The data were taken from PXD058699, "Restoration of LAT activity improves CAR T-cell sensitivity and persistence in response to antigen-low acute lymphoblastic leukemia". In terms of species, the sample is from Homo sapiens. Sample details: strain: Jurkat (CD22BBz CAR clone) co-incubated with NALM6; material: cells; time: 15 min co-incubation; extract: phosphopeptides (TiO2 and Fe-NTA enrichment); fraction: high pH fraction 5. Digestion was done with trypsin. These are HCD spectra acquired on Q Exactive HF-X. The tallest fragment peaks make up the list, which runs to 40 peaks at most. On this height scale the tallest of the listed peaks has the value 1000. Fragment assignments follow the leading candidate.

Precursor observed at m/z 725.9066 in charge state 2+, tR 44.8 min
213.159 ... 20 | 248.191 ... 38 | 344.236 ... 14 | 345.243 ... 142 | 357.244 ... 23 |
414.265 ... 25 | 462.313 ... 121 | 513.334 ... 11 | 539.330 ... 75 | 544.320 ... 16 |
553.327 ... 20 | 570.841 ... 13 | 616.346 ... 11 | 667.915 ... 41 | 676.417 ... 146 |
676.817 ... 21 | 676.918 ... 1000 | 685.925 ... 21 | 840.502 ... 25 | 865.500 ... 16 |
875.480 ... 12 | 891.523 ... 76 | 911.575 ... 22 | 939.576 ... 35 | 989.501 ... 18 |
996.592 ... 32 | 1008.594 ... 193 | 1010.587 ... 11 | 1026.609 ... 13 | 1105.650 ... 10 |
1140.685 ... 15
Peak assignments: 248.191 = y2 +PK[Label:2H(4)]; 345.243 = y3 +P; 989.501 = y9; 213.159 = b2 +VI; 462.313 = b4 +SR[Label:13C(6)]; 840.502 = b8; 939.576 = b9 +V; 414.265 = y4-H3PO4; 513.334 = y5-H3PO4; 891.523 = y9-H3PO4; 1140.685 = y11-H3PO4; 570.841 = y11-H3PO4 2+; 1008.594 = b10-H3PO4; 1105.650 = b11-H3PO4; 553.327 = b11-H3PO4 2+; 911.575 = a9; 676.918 = p-H3PO4 2+
Proposed sequence: VISR[Label:13C(6)]PPPSVS[Phospho]PPK[Label:2H(4)] [very strong, 99%]
Modifications: a heavy SILAC label on R4, phosphorylation on S10 and a SILAC label on K13
Calculated mass: 1449.7990 Da
Mass error: -0.2 ppm
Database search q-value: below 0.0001
Protein: Lysine-specific demethylase 2B (KDM2B, Q8NHM5)
Protein positions: 1022-1034
Species: Homo sapiens
Residues the ladder does not order: V1-I2, S3-R4, P5-S8, P12-K13